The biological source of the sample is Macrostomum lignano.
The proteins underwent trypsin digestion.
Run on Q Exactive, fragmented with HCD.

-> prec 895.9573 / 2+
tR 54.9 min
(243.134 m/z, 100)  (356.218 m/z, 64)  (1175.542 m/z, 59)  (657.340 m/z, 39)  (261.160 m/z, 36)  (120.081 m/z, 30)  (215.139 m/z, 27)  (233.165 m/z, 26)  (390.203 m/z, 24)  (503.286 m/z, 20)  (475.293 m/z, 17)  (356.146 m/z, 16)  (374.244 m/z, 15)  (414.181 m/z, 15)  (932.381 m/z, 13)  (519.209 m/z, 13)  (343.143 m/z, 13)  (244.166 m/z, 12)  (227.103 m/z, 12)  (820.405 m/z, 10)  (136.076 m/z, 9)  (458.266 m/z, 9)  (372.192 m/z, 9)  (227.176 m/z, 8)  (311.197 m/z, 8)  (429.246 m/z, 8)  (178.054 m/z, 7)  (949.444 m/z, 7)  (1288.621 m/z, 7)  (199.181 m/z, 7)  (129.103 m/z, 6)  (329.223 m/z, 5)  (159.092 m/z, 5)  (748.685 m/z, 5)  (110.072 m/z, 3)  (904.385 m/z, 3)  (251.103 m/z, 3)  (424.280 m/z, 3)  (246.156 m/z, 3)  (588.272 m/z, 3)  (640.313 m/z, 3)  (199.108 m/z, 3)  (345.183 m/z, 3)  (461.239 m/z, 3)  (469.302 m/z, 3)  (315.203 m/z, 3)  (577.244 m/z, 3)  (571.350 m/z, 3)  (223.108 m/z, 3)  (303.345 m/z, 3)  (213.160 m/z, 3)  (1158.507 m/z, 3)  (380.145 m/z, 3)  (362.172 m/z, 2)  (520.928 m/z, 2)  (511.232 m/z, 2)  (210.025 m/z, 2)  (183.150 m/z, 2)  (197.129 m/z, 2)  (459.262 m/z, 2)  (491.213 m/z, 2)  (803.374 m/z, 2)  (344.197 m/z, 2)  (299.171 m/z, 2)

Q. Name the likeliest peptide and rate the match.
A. LELFLPEEYPMNAPK
Posterior probability: 0.99

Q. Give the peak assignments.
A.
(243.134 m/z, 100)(b2)  (356.218 m/z, 64)(b3)  (1175.542 m/z, 59)(y10)  (657.340 m/z, 39)(y6)  (261.160 m/z, 36)(int(LF))  (120.081 m/z, 30)(imm(F))  (215.139 m/z, 27)(a2)  (233.165 m/z, 26)(int(LF-CO))  (390.203 m/z, 24)(int(ELF))  (503.286 m/z, 20)(b4)  (475.293 m/z, 17)(a4)  (356.146 m/z, 16)(int(PEE))  (374.244 m/z, 15)(int(LFL))  (414.181 m/z, 15)(int(PMNA))  (932.381 m/z, 13)(?)  (519.209 m/z, 13)(int(PEEY))  (343.143 m/z, 13)(int(PMN))  (244.166 m/z, 12)(y2)  (227.103 m/z, 12)(int(PE))  (820.405 m/z, 10)(y7)  (136.076 m/z, 9)(imm(Y))  (458.266 m/z, 9)(?)  (372.192 m/z, 9)(int(ELF-H2O))  (227.176 m/z, 8)(?)  (311.197 m/z, 8)(?)  (429.246 m/z, 8)(y4)  (178.054 m/z, 7)(?)  (949.444 m/z, 7)(y8)  (1288.621 m/z, 7)(y11)  (199.181 m/z, 7)(?)  (129.103 m/z, 6)(y1-H2O)  (329.223 m/z, 5)(?)  (159.092 m/z, 5)(?)  (748.685 m/z, 5)(?)  (110.072 m/z, 3)(?)  (904.385 m/z, 3)(?)  (251.103 m/z, 3)(?)  (424.280 m/z, 3)(?)  (246.156 m/z, 3)(?)  (588.272 m/z, 3)(y10(2+))  (640.313 m/z, 3)(y6-NH3)  (199.108 m/z, 3)(int(PE-CO))  (345.183 m/z, 3)(?)  (461.239 m/z, 3)(?)  (469.302 m/z, 3)(?)  (315.203 m/z, 3)(y3)  (577.244 m/z, 3)(?)  (571.350 m/z, 3)(?)  (223.108 m/z, 3)(?)  (303.345 m/z, 3)(?)  (213.160 m/z, 3)(?)  (1158.507 m/z, 3)(y10-NH3)  (380.145 m/z, 3)(?)  (362.172 m/z, 2)(?)  (520.928 m/z, 2)(?)  (511.232 m/z, 2)(int(PMNAP))  (210.025 m/z, 2)(?)  (183.150 m/z, 2)(?)  (197.129 m/z, 2)(?)  (459.262 m/z, 2)(?)  (491.213 m/z, 2)(?)  (803.374 m/z, 2)(y7-NH3)  (344.197 m/z, 2)(?)  (299.171 m/z, 2)(?)

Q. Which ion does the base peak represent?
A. The peak at m/z 243.134 is b2: the first 2 residues (LE), charge 1+.

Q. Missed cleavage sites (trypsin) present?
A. None were missed.

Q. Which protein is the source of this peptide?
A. UBC core domain-containing protein (BOX15_Mlig020694g1, A0A267H8G1), residues 56 to 70; number of other genes with the same peptide: 1.